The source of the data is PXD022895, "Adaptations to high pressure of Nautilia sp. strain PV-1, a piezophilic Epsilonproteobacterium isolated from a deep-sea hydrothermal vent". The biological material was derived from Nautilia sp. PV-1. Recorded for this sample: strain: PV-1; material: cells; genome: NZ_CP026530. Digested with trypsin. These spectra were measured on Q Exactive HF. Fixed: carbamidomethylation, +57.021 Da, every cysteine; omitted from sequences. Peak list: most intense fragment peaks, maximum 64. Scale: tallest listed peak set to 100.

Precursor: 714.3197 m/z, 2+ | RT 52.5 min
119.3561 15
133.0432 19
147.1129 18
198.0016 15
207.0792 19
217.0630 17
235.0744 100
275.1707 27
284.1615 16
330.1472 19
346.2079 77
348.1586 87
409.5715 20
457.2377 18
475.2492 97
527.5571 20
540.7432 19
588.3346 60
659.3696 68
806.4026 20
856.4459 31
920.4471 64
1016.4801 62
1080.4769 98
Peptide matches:
- M(ox)SLCNM(ox)AIEAGAK, probability 0.99
Modified residues: oxidation on M1 and oxidation on M6
Calculated monoisotopic mass: 1426.6255 Da
Backbone bonds with an ion: 10 of 12
Precursor neutral mass: 1426.625 Da
Interpreted peaks: 235.0744 b2, 1080.4769 y10, 475.2492 y5, 348.1586 b3, 346.2079 y4, 659.3696 y7, 920.4471 y9, 1016.4801 y10-CH4SO, 588.3346 y6, 856.4459 y9-CH4SO, 275.1707 y3, 806.4026 y8, 540.7432 y10++, 330.1472 b3-H2O, 207.0792 a2, 133.0432 Imm-C(cam), 147.1129 y1, 457.2377 y5-H2O, 217.0630 b2-H2O, 284.1615 b3-CH4SO